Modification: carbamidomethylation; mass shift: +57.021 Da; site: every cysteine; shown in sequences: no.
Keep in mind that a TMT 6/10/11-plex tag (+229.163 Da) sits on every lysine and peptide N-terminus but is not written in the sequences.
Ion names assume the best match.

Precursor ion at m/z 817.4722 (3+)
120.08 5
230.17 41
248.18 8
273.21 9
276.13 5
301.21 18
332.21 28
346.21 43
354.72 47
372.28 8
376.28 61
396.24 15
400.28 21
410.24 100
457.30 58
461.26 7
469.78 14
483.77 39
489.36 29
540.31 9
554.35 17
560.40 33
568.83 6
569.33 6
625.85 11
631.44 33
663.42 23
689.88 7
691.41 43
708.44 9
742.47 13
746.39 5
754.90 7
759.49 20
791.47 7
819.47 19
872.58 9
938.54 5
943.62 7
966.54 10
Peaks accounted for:
ion	m/z
y1 +K	376.28
y2 +I	489.36
y3 +A	560.40
y4 +A	631.44
y5 +Q	759.49
y6 +I	872.58
y7 +A	943.62
b1 +A	301.21
b2 +V	400.28
b3 +G	457.30
b4 +P	554.35
b5 +H	691.41
b5^2	346.21
b6 +Q	819.47
b6^2	410.24
b7 +F	966.54
b7^2	483.77
b8^2 +L	540.31
b9^2 +G	568.83
b10^2 +N	625.85
b11^2 +Q	689.88
y5-17	742.47
a1	273.21
a2	372.28
a5	663.42
a6	791.47
a7	938.54
int QF	276.13
imm. F	120.08
tag ion	230.17
b9^2+i	569.33
First choice: AVGPHQFLGNQEAIQAAIK - firm, 99%
Chemical formula: C105[13C]8H182N28[15N]2O30; Calculated mass: 2449.3847 Da; Precursor mass error: +4.1 ppm; Protein: Bisphosphoglycerate mutase (Bpgm, P15327); Taxon: Mus musculus; Neutral mass: 2449.395 Da; Order taken from the database: none

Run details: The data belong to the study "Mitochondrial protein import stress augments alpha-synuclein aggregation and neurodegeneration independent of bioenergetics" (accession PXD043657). Source organism: Mus musculus. Sample conditions: material: spinal cord, Triton X-100 insoluble fraction; extract: 0.5% Triton X-100 insoluble fraction. The digesting enzyme was trypsin. MS/MS acquired on Orbitrap Fusion Lumos.